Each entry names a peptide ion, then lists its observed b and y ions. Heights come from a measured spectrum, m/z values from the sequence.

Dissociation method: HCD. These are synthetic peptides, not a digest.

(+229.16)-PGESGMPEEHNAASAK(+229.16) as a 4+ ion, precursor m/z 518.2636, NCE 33
pk 224.160 1 "y(2)++";
pk 267.676 4 "y(3)++";
pk 376.276 43 "y(1)";
pk 447.313 44 "y(2)";
pk 464.264 5 "y(7)++";
pk 528.785 5 "y(8)++";
pk 534.345 100 "y(3)";
pk 593.307 4 "y(9)++";
pk 600.319 1 "b(4)";
pk 605.382 62 "y(4)";
pk 640.793 35 "b(10)++";
pk 641.833 43 "y(10)++";
pk 657.341 3 "b(5)";
pk 676.419 25 "y(5)";
pk 697.814 12 "b(11)++";
pk 707.353 1 "y(11)++";
pk 733.333 6 "b(12)++";
pk 768.851 5 "b(13)++";
pk 788.381 10 "b(6)";
pk 790.462 8 "y(6)";
pk 872.412 1 "y(15)++";
pk 1143.519 4 "b(9)"

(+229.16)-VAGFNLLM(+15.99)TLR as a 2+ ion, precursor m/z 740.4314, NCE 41
pk 175.119 56 "y(1)";
pk 288.203 27 "y(2)";
pk 329.239 54 "b(1)";
pk 389.251 17 "y(3)";
pk 400.276 23 "b(2)";
pk 457.297 24 "b(3)";
pk 604.366 24 "b(4)";
pk 718.409 100 "b(5)";
pk 762.454 1 "y(6)";
pk 831.493 62 "b(6)";
pk 944.577 21 "b(7)";
pk 1091.612 2 "b(8)";
pk 1305.744 1 "b(10)"

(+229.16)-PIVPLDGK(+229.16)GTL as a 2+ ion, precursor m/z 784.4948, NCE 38
pk 132.102 2 "y(1)";
pk 327.223 4 "b(1)";
pk 440.307 94 "b(2)";
pk 515.311 2 "y(8)++";
pk 539.375 99 "b(3)";
pk 636.428 1 "b(4)";
pk 639.913 10 "b(8)++";
pk 647.429 6 "y(4)";
pk 668.424 8 "b(9)++";
pk 704.450 68 "y(5)";
pk 718.948 7 "b(10)++";
pk 749.512 4 "b(5)";
pk 819.477 11 "y(6)";
pk 864.539 29 "b(6)";
pk 921.561 2 "b(7)";
pk 932.561 5 "y(7)";
pk 1029.614 100 "y(8)";
pk 1128.683 19 "y(9)";
pk 1241.767 3 "y(10)"

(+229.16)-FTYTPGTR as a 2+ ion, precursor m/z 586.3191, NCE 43
pk 175.119 100 "y(1)";
pk 276.167 7 "y(2)";
pk 333.188 4 "y(3)";
pk 377.239 49 "b(1)";
pk 430.241 49 "y(4)";
pk 478.286 57 "b(2)";
pk 531.289 8 "y(5)";
pk 641.350 35 "b(3)";
pk 694.352 7 "y(6)";
pk 742.397 23 "b(4)";
pk 795.400 11 "y(7)";
pk 896.472 3 "b(6)"

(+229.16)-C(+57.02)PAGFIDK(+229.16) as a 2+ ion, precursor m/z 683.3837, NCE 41
pk 376.276 100 "y(1)";
pk 390.201 88 "b(1)";
pk 487.254 7 "b(2)";
pk 491.303 33 "y(2)";
pk 558.291 12 "b(3)";
pk 604.387 21 "y(3)";
pk 615.312 22 "b(4)";
pk 751.455 6 "y(4)";
pk 762.381 20 "b(5)";
pk 808.477 17 "y(5)";
pk 875.465 4 "b(6)";
pk 879.514 10 "y(6)";
pk 976.567 29 "y(7)";
pk 990.492 11 "b(7)"

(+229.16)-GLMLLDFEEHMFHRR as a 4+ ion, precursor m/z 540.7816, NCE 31
pk 175.119 10 "y(1)";
pk 287.192 2 "b(1)";
pk 400.276 29 "b(2)";
pk 430.205 6 "y(9)+++";
pk 442.227 11 "y(6)++";
pk 468.547 3 "y(10)+++";
pk 506.242 3 "y(11)+++";
pk 506.748 12 "y(7)++";
pk 531.316 79 "b(3)";
pk 571.270 21 "y(8)++";
pk 644.400 64 "b(4)";
pk 644.804 53 "y(9)++";
pk 702.317 100 "y(10)++";
pk 757.484 4 "b(5)";
pk 758.859 46 "y(11)++";
pk 815.401 9 "y(12)++";
pk 872.511 6 "b(6)"

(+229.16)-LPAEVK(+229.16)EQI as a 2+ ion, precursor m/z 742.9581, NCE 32
pk 343.254 100 "b(1)";
pk 548.860 5 "b(6)++";
pk 571.835 14 "y(8)++";
pk 613.381 14 "b(7)++";
pk 640.387 5 "b(4)";
pk 677.411 19 "b(8)++";
pk 746.461 10 "y(4)";
pk 845.529 10 "y(5)";
pk 1142.662 76 "y(8)"

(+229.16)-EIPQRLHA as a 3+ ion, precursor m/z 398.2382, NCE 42
pk 227.114 17 "y(2)";
pk 340.198 6 "y(3)";
pk 359.213 100 "b(1)";
pk 361.209 3 "y(6)++";
pk 427.258 26 "b(5)++";
pk 472.297 54 "b(2)";
pk 496.299 4 "y(4)";
pk 569.350 3 "b(3)";
pk 624.358 6 "y(5)";
pk 697.408 8 "b(4)";
pk 721.410 8 "y(6)"